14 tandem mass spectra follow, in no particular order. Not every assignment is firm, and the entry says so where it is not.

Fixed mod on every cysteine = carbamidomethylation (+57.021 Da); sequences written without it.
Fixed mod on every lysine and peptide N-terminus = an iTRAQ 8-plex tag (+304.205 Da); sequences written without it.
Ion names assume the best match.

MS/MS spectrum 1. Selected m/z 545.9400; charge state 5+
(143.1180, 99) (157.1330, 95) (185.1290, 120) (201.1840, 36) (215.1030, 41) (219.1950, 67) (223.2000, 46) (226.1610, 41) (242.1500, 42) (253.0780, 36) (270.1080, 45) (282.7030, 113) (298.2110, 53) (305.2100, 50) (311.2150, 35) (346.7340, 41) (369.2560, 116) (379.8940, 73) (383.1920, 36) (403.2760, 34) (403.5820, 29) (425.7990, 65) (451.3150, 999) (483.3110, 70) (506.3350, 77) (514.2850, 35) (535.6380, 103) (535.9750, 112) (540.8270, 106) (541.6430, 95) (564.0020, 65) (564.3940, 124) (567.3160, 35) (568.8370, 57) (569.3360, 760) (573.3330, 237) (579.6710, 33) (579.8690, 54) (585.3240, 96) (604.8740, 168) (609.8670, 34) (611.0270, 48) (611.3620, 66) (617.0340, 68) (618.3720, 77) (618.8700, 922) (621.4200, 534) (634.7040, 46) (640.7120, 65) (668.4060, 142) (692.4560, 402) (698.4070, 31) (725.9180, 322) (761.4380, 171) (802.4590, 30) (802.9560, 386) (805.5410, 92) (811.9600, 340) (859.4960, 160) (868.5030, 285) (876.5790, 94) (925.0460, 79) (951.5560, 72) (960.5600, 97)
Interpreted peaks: 451.3150 (y1), 226.1610 (y1²⁺), 564.3940 (y2), 282.7030 (y2²⁺), 621.4200 (y3), 311.2150 (y3²⁺), 692.4560 (y4), 346.7340 (y4²⁺), 805.5410 (y5), 403.2760 (y5²⁺), 876.5790 (y6), 369.2560 (b1²⁺), 425.7990 (b2²⁺), 483.3110 (b3²⁺), 540.8270 (b4²⁺), 569.3360 (b5²⁺), 618.8700 (b6²⁺), 668.4060 (b7²⁺), 725.9180 (b8²⁺), 761.4380 (b9²⁺), 811.9600 (b10²⁺), 868.5030 (b11²⁺), 925.0460 (b12²⁺), 960.5600 (b13²⁺), 609.8670 (b6-H2O²⁺), 802.9560 (b10-H2O²⁺), 859.4960 (b11-H2O²⁺), 951.5560 (b13-H2O²⁺), 157.1330 (int(LA-CO)), 185.1290 (int(LA)), 215.1030 (int(VD)), 242.1500 (int(IAG)), 298.2110 (int(LLA)), 305.2100 (whole tag)
Assignment: KLDDGVVDATLLAIAGLK via the M+1 peak, 99%

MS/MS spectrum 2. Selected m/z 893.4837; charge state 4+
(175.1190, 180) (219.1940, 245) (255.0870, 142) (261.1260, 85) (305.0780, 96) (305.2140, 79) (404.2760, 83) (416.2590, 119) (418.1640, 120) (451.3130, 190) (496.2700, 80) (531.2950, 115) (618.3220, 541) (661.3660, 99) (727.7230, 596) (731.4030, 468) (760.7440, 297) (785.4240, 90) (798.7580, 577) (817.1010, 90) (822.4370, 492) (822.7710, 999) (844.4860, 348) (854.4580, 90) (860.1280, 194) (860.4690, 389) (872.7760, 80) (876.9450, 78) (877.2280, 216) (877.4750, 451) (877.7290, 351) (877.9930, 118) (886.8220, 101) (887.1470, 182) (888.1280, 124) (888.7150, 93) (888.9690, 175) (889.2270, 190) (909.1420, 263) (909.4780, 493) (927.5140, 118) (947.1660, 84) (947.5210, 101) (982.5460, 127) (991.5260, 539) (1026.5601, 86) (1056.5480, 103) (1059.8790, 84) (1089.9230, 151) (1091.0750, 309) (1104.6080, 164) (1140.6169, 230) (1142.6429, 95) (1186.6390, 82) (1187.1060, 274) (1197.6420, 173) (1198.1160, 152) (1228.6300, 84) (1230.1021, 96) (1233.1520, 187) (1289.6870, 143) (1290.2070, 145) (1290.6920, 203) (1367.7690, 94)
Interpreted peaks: 175.1190 (y1), 416.2590 (y4), 531.2950 (y5), 618.3220 (y6), 731.4030 (y7), 844.4860 (y8), 991.5260 (y9), 496.2700 (y9²⁺), 1104.6080 (y10), 1289.6870 (y12), 1026.5601 (b12²⁺), 1091.0750 (b13²⁺), 727.7230 (b13³⁺), 1140.6169 (b14²⁺), 760.7440 (b14³⁺), 1197.6420 (b15²⁺), 798.7580 (b15³⁺), 1233.1520 (b16²⁺), 822.4370 (b16³⁺), 860.1280 (b17³⁺), 909.1420 (b18³⁺), 888.7150 (precursor-NH3⁴⁺), 261.1260 (int(LM[Oxidation])), 305.2140 (whole tag), 822.7710 (b16³⁺ M+1), 860.4690 (b17³⁺ M+1), 888.9690 (precursor-NH3⁴⁺ M+1), 889.2270 (precursor-NH3⁴⁺ M+2), 909.4780 (b18³⁺ M+1), 1290.6920 (y12 M+1)
Assignment: TNRKPWYPDVDAEVNALM[Oxidation]LLSDAGIR via the M+2 peak, 90%

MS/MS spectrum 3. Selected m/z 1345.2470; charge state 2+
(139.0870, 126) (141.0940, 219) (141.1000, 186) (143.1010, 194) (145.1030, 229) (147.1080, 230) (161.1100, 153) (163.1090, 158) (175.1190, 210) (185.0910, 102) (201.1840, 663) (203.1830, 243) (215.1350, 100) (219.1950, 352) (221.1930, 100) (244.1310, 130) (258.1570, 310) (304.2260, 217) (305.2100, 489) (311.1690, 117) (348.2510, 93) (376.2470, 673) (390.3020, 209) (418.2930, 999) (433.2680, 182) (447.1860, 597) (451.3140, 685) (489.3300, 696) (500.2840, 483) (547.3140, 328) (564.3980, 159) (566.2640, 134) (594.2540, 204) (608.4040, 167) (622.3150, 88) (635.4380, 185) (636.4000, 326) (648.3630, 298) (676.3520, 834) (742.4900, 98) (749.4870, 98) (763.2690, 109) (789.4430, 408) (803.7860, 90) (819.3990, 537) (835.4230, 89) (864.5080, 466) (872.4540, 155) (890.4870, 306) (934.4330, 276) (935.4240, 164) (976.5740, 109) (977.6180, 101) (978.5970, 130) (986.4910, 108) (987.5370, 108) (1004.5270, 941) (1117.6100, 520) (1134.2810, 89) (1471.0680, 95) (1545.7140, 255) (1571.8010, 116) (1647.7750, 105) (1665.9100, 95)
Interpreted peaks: 451.3140 (y1), 564.3980 (y2), 635.4380 (y3), 978.5970 (y6), 376.2470 (b1), 433.2680 (b2), 547.3140 (b3), 676.3520 (b4), 789.4430 (b5), 890.4870 (b6), 1004.5270 (b7), 1117.6100 (b8), 348.2510 (a1), 447.1860 (int(PSFD)), 594.2540 (int(PSFDF)), 305.2100 (whole tag)
Assignment: AGNELTNLPSFDFLTEAIK via the M+1 peak, 99%

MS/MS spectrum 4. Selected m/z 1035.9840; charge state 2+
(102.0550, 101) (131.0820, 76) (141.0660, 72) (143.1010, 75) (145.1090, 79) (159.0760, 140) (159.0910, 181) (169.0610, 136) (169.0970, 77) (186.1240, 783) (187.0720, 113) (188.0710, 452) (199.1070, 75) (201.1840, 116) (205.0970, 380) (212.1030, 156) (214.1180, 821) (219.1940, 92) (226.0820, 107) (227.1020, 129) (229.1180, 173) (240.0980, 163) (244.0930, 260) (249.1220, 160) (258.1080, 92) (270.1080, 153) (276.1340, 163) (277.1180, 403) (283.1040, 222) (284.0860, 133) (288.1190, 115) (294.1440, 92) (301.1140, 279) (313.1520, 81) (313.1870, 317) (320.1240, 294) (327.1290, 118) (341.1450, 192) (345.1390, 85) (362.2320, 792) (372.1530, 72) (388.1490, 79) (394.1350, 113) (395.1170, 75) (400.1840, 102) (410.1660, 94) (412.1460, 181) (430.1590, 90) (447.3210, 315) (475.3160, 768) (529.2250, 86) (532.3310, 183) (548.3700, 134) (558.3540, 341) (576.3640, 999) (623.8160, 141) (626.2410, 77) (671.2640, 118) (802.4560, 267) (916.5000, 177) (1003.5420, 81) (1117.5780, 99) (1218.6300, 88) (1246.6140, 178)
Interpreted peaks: 205.0970 (y1), 320.1240 (y2), 362.2320 (b1), 475.3160 (b2), 576.3640 (b3), 802.4560 (b5), 916.5000 (b6), 1003.5420 (b7), 1117.5780 (b8), 1246.6140 (b9), 558.3540 (b3-H2O), 447.3210 (a2), 548.3700 (a3), 1218.6300 (a9), 270.1080 (int(EGT-H2O)), 288.1190 (int(EGT)), 341.1450 (int(PEN)), 345.1390 (int(GTAD)), 671.2640 (int(PENSNQ[Deamidated])), 102.0550 (imm(E)), 159.0910 (imm(W))
Assignment: GITPENSNQ[Deamidated]FEGTADW, 80%; or GITPENSN[Deamidated]QFEGTADW, 5%

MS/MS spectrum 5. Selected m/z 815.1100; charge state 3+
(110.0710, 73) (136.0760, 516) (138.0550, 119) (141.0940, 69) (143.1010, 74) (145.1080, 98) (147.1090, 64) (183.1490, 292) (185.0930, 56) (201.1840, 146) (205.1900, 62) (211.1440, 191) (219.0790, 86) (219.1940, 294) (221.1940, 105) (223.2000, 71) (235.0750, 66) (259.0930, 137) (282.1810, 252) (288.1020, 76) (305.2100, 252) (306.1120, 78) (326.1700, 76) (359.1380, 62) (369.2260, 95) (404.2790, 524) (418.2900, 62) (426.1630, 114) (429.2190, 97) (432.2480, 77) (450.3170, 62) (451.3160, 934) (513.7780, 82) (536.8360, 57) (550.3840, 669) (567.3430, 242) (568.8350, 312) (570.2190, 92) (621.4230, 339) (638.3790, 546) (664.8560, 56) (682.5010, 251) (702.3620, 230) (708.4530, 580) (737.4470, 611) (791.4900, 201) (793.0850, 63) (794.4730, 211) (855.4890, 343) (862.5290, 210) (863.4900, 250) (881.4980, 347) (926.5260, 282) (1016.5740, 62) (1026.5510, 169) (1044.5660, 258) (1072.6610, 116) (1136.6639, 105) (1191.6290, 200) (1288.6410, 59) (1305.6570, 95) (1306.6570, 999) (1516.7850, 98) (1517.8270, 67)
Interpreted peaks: 451.3160 (y1), 550.3840 (y2), 621.4230 (y3), 708.4530 (y4), 855.4890 (y5), 926.5260 (y6), 1136.6639 (y8), 568.8350 (y8²⁺), 404.2790 (b1), 567.3430 (b2), 638.3790 (b3), 737.4470 (b4), 794.4730 (b5), 881.4980 (b6), 1044.5660 (b7), 1191.6290 (b8), 1306.6570 (b9), 1516.7850 (b11), 791.4900 (y5-CH4SO), 862.5290 (y6-CH4SO), 1072.6610 (y8-CH4SO), 536.8360 (y8-CH4SO²⁺), 863.4900 (b6-H2O), 1026.5510 (b7-H2O), 1288.6410 (b9-H2O), 1016.5740 (a7), 183.1490 (int(PL-CO)), 211.1440 (int(PL)), 219.0790 (int(AM[Oxidation])), 235.0750 (int(M[Oxidation]S)), 282.1810 (int(PLA)), 288.1020 (int(AM[Oxidation]S-H2O)), 306.1120 (int(AM[Oxidation]S)), 326.1700 (int(DPL)), 426.1630 (int(YFD)), 136.0760 (imm(Y)), 305.2100 (whole tag)
Assignment: VYAVGSYFDPLAM[Oxidation]SAVK via the M+1 peak, 99%

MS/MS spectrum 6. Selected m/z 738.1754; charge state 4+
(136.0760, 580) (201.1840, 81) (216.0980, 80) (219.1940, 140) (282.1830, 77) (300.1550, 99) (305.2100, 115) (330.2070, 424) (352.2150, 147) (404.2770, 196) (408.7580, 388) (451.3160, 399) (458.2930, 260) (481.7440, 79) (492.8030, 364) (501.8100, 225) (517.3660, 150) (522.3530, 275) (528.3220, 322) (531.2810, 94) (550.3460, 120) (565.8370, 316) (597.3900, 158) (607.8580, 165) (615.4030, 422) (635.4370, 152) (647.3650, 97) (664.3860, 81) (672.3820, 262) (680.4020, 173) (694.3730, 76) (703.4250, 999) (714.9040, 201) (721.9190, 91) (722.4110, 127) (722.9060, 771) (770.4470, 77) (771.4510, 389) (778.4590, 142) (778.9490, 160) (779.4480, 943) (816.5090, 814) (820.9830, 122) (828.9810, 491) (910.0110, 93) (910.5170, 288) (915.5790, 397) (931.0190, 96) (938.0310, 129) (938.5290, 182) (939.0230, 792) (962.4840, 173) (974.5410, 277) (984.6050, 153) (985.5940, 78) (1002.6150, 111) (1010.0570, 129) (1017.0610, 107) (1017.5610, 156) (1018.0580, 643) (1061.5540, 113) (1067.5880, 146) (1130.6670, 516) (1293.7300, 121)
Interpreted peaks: 451.3160 (y1), 664.3860 (y6²⁺), 714.9040 (y7²⁺), 771.4510 (y8²⁺), 828.9810 (y9²⁺), 939.0230 (y11²⁺), 974.5410 (y12²⁺), 1018.0580 (y13²⁺), 1067.5880 (y14²⁺), 404.2770 (b1), 517.3660 (b2), 703.4250 (b4), 816.5090 (b5), 915.5790 (b6), 1002.6150 (b7), 1130.6670 (b9), 1293.7300 (b10), 984.6050 (b7-H2O), 216.0980 (int(SAG)), 300.1550 (int(LAD)), 136.0760 (imm(Y)), 305.2100 (whole tag)
Assignment: VLADIVSAGYDLTEDAEKK, 75%

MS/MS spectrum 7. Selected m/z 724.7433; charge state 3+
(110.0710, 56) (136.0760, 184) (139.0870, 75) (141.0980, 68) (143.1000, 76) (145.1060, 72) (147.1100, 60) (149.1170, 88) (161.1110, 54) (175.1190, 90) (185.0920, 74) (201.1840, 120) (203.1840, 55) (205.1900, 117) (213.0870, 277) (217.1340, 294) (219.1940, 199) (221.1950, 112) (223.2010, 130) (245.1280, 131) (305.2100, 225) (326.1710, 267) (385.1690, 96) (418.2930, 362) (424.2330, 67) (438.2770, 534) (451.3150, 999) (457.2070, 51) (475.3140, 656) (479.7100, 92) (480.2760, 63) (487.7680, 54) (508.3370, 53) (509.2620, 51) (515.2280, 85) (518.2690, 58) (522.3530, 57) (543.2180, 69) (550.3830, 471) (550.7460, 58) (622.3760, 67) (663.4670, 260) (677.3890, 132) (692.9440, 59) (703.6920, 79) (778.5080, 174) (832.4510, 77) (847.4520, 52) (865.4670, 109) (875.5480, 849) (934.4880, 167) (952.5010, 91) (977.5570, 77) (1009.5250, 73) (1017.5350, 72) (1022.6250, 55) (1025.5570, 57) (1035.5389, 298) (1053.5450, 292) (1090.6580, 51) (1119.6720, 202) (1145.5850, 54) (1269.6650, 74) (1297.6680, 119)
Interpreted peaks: 451.3150 (y1), 550.3830 (y2), 663.4670 (y3), 875.5480 (y5), 438.2770 (y5²⁺), 1022.6250 (y6), 1119.6720 (y7), 418.2930 (b1), 475.3140 (b2), 677.3890 (b3), 865.4670 (b5), 952.5010 (b6), 1053.5450 (b7), 1297.6680 (b9), 847.4520 (b5-H2O), 934.4880 (b6-H2O), 1035.5389 (b7-H2O), 1025.5570 (a7), 1269.6650 (a9), 185.0920 (int(PD-CO)), 213.0870 (int(PD)), 217.1340 (int(PF-CO)), 245.1280 (int(PF)), 326.1710 (int(PDL)), 457.2070 (int(PFPD)), 305.2100 (whole tag)
Assignment: LGW[Oxidation]TSSTPFPDLVK, 90%

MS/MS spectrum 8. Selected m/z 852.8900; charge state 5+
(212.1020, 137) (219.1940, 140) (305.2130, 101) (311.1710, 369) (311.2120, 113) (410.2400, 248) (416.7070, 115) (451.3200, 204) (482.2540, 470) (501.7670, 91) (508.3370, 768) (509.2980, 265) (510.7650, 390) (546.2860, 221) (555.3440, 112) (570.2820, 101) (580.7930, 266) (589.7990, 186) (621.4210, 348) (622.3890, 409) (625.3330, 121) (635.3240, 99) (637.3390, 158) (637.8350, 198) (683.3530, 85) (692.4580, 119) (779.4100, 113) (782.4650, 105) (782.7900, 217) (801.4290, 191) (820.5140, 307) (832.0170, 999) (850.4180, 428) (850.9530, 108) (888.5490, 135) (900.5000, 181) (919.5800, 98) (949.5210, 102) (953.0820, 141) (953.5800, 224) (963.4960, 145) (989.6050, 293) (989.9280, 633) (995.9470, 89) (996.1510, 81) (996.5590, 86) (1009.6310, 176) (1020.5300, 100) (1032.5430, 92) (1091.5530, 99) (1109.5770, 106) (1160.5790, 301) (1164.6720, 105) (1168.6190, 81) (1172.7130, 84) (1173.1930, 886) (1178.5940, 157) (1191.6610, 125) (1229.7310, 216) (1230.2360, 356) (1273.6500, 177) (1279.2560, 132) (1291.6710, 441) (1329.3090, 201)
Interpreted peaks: 451.3200 (y1), 508.3370 (y2), 621.4210 (y3), 311.2120 (y3²⁺), 692.4580 (y4), 820.5140 (y6), 919.5800 (y7), 832.0170 (y11²⁺), 888.5490 (y12²⁺), 953.0820 (y13²⁺), 1009.6310 (y14²⁺), 1173.1930 (y17²⁺), 782.4650 (y17³⁺), 1229.7310 (y18²⁺), 1279.2560 (y19²⁺), 989.6050 (y23³⁺), 635.3240 (b3), 850.4180 (b5), 963.4960 (b6), 1020.5300 (b7), 1091.5530 (b8), 1178.5940 (b9), 1291.6710 (b10), 1164.6720 (y17-NH3²⁺), 1160.5790 (b9-H2O), 1273.6500 (b10-H2O), 212.1020 (int(PN)), 311.1710 (int(PNV)), 410.2400 (int(PNVV)), 622.3890 (int(PNVVVL)), 683.3530 (int(PTELEL)), 305.2130 (whole tag), 953.5800 (y13²⁺ M+1), 1230.2360 (y18²⁺ M+1)
Assignment: NESSQLGASLPNVVVLPTELELPDKVVGAALGK via the M+3 peak, 95%

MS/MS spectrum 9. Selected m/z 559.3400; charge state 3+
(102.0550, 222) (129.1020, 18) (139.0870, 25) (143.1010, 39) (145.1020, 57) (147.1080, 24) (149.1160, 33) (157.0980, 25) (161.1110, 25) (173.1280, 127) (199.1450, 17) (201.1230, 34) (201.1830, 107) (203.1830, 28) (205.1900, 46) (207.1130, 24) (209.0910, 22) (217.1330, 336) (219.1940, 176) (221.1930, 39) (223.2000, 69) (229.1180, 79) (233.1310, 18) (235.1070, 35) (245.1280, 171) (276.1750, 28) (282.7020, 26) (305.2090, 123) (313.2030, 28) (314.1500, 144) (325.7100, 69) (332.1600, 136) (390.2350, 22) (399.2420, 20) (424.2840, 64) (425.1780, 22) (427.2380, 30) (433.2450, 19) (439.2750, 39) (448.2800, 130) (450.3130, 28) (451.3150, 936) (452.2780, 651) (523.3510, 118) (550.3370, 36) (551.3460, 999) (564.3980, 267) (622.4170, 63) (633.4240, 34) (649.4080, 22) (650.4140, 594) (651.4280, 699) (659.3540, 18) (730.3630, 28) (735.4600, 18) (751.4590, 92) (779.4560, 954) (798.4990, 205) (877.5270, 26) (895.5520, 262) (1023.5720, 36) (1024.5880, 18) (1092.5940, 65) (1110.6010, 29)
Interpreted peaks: 451.3150 (y1), 564.3980 (y2), 282.7020 (y2²⁺), 651.4280 (y3), 798.4990 (y4), 895.5520 (y5), 448.2800 (y5²⁺), 1024.5880 (y6), 452.2780 (b1), 551.3460 (b2), 650.4140 (b3), 779.4560 (b4), 1023.5720 (b6), 1110.6010 (b7), 633.4240 (y3-H2O), 877.5270 (y5-H2O), 439.2750 (y5-H2O²⁺), 1092.5940 (b7-H2O), 424.2840 (a1), 523.3510 (a2), 622.4170 (a3), 751.4590 (a4), 173.1280 (int(SI-CO)), 201.1230 (int(SI)), 207.1130 (int(FS-CO)), 217.1330 (int(PF-CO)), 229.1180 (int(VE)), 235.1070 (int(FS)), 245.1280 (int(PF)), 314.1500 (int(PFS-H2O)), 332.1600 (int(PFS)), 102.0550 (imm(E)), 305.2090 (whole tag)
Assignment: FVVEPFSIK via the M+2 peak, 99%

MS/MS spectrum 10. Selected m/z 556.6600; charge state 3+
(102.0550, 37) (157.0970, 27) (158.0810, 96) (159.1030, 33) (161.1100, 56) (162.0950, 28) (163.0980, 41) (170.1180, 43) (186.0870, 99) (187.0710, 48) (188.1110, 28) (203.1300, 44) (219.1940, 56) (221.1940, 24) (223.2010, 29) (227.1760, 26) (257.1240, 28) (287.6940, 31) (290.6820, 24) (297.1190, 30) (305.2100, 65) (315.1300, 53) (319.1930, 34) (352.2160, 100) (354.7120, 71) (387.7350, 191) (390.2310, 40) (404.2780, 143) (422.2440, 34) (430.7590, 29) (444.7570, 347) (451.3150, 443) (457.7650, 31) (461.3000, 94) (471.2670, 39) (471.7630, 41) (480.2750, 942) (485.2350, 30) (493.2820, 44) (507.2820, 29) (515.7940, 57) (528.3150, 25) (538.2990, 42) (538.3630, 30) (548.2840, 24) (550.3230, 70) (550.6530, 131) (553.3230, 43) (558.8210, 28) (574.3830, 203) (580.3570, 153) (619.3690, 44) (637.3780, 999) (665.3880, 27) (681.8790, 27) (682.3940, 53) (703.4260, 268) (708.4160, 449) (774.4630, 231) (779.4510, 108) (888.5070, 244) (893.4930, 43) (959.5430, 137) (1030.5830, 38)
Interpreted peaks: 451.3150 (y1), 580.3570 (y2), 290.6820 (y2²⁺), 637.3780 (y3), 319.1930 (y3²⁺), 708.4160 (y4), 354.7120 (y4²⁺), 779.4510 (y5), 390.2310 (y5²⁺), 893.4930 (y6), 404.2780 (b1), 461.3000 (b2), 574.3830 (b3), 703.4260 (b4), 774.4630 (b5), 888.5070 (b6), 959.5430 (b7), 1030.5830 (b8), 619.3690 (y3-H2O), 550.3230 (precursor-H2O³⁺), 186.0870 (int(AN)), 187.0710 (int(GE)), 257.1240 (int(ANA)), 297.1190 (int(EAN-H2O)), 315.1300 (int(EAN)), 102.0550 (imm(E)), 305.2100 (whole tag), 550.6530 (precursor-H2O³⁺ M+1)
Assignment: VGIEANAAGEK via the M+1 peak, 99%

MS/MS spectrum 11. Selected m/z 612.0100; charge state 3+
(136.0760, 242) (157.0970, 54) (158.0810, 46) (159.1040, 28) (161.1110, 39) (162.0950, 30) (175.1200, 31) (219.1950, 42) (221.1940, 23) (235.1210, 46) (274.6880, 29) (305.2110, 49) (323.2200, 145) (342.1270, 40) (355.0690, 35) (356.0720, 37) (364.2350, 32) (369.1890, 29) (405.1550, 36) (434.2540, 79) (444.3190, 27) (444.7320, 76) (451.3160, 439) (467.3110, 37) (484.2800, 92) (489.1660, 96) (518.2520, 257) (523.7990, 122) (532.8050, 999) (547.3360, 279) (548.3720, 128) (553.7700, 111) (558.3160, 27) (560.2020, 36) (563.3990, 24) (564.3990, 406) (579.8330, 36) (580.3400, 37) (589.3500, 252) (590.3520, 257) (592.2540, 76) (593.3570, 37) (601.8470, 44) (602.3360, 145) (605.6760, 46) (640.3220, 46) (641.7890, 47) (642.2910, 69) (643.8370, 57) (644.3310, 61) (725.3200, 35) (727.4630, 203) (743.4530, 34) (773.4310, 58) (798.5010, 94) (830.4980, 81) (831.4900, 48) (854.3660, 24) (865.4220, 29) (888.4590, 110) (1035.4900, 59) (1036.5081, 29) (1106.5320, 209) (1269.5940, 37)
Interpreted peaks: 451.3160 (y1), 564.3990 (y2), 727.4630 (y3), 364.2350 (y3²⁺), 798.5010 (y4), 643.8370 (y8²⁺), 434.2540 (b1), 547.3360 (b2), 773.4310 (b4), 888.4590 (b5), 1035.4900 (b6), 1106.5320 (b7), 1269.5940 (b8), 342.1270 (int(PED)), 489.1660 (int(PEDM[Oxidation])), 560.2020 (int(PEDM[Oxidation]A)), 136.0760 (imm(Y)), 305.2110 (whole tag)
Assignment: ELPEDM[Oxidation]AYLK via the M+1 peak, 99%

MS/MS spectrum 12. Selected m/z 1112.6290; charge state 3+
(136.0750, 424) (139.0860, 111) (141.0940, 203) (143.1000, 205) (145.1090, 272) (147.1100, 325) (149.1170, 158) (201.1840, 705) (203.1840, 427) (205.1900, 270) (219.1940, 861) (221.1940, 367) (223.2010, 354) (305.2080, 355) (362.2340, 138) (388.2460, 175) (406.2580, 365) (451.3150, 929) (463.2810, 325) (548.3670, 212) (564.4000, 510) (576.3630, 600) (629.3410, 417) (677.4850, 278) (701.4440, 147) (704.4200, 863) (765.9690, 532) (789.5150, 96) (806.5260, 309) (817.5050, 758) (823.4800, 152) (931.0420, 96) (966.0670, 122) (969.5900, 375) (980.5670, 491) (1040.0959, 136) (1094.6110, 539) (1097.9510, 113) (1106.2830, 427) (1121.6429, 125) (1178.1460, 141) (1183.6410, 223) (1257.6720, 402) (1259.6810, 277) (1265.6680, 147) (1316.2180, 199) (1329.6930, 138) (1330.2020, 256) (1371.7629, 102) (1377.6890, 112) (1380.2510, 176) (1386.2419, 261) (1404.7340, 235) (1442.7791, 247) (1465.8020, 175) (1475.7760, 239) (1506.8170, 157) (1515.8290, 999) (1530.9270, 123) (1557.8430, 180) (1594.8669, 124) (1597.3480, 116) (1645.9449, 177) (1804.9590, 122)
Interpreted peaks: 451.3150 (y1), 564.4000 (y2), 677.4850 (y3), 806.5260 (y4), 969.5900 (y5), 701.4440 (y6²⁺), 1530.9270 (y7), 765.9690 (y7²⁺), 1645.9449 (y8), 823.4800 (y8²⁺), 966.0670 (y11²⁺), 1178.1460 (y14²⁺), 1259.6810 (y15²⁺), 1316.2180 (y16²⁺), 1380.2510 (y17²⁺), 406.2580 (b1), 463.2810 (b2), 576.3630 (b3), 704.4200 (b4), 817.5050 (b5), 980.5670 (b6), 1094.6110 (b7), 1257.6720 (b8), 1404.7340 (b9), 1475.7760 (b10), 1183.6410 (b15²⁺), 1329.6930 (b17²⁺), 1386.2419 (b18²⁺), 1442.7791 (b19²⁺), 548.3670 (a3), 789.5150 (a5), 1106.2830 (precursor-H2O³⁺), 136.0750 (imm(Y)), 1330.2020 (b17²⁺ M+1)
Assignment: TGIQIYNYFATLDEKYEILK via the M+1 peak, 99%

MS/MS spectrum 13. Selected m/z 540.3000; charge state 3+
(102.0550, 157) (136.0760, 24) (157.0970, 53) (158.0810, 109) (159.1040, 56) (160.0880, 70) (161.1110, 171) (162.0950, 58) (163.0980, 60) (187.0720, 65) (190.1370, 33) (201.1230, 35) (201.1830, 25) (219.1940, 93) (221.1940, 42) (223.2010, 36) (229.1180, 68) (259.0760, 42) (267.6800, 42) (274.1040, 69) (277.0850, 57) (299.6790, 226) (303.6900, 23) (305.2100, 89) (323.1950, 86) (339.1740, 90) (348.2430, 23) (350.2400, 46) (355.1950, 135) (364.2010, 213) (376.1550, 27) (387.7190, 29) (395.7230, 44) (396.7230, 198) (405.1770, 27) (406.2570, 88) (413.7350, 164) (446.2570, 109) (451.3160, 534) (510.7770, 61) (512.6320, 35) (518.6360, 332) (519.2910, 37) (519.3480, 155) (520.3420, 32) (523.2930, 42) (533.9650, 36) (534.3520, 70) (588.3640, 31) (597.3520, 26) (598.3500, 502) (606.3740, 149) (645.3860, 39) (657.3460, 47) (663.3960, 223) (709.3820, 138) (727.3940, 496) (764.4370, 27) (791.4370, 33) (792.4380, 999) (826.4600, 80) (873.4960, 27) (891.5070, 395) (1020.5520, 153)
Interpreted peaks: 451.3160 (y1), 598.3500 (y2), 299.6790 (y2²⁺), 727.3940 (y3), 364.2010 (y3²⁺), 826.4600 (y4), 413.7350 (y4²⁺), 406.2570 (b1), 519.3480 (b2), 606.3740 (b3), 663.3960 (b4), 792.4380 (b5), 891.5070 (b6), 1020.5520 (b7), 534.3520 (y2-CH4SO), 267.6800 (y2-CH4SO²⁺), 709.3820 (y3-H2O), 355.1950 (y3-H2O²⁺), 588.3640 (b3-H2O), 645.3860 (b4-H2O), 873.4960 (b6-H2O), 518.6360 (precursor-CH4SO³⁺), 533.9650 (precursor-H2O³⁺), 187.0720 (int(GE)), 201.1230 (int(LS)), 229.1180 (int(EV)), 259.0760 (int(EM[Oxidation]-H2O)), 274.1040 (int(SGE)), 277.0850 (int(EM[Oxidation])), 376.1550 (int(VEM[Oxidation])), 102.0550 (imm(E)), 305.2100 (whole tag)
Assignment: TLSGEVEM[Oxidation]K via the M+1 peak, 99%

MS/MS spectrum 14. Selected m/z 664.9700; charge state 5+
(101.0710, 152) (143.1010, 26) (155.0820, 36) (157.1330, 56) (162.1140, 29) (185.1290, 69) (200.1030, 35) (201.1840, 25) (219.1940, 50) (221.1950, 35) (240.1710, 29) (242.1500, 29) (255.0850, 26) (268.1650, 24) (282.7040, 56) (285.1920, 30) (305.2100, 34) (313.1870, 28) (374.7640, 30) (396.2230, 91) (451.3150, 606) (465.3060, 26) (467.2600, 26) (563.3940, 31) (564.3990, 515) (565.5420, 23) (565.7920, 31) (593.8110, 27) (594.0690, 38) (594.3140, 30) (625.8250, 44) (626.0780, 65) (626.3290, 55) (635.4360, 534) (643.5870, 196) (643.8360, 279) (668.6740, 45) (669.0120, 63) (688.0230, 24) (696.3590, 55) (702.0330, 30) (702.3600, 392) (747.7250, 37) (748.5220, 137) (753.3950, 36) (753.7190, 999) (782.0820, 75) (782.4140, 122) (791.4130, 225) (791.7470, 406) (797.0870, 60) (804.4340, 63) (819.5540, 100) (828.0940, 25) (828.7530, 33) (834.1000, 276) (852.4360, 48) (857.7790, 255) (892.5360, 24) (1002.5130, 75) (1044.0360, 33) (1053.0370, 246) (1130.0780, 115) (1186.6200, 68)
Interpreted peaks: 451.3150 (y1), 564.3990 (y2), 282.7040 (y2²⁺), 635.4360 (y3), 748.5220 (y4), 374.7640 (y4²⁺), 819.5540 (y5), 1002.5130 (b15²⁺), 668.6740 (b15³⁺), 1053.0370 (b16²⁺), 702.3600 (b16³⁺), 1130.0780 (b18²⁺), 753.7190 (b18³⁺), 1186.6200 (b19²⁺), 791.4130 (b19³⁺), 834.1000 (b20³⁺), 857.7790 (b21³⁺), 1044.0360 (b16-H2O²⁺), 155.0820 (int(PG)), 157.1330 (int(IA-CO)), 185.1290 (int(IA)), 200.1030 (int(AQ)), 242.1500 (int(LQ)), 268.1650 (int(PGL)), 313.1870 (int(IAQ)), 396.2230 (int(PGLQ)), 467.2600 (int(PGLQA)), 101.0710 (imm(Q)), 305.2100 (whole tag), 669.0120 (b15³⁺ M+1), 791.7470 (b19³⁺ M+1)
Assignment: AWIAQGHYDRVTATETPGLQALALK via the M+2 peak, 65%; or AWIAQGHYDRVTATETPGLQ[Deamidated]ALALK via the M+1 peak, 20%
Either deamidation, or the instrument picked a heavier isotope.

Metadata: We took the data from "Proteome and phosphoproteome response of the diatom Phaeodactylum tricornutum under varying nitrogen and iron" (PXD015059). The origin of the sample is Phaeodactylum tricornutum. Proteins were cut into peptides with trypsin. Spectra were acquired on LTQ Orbitrap Velos.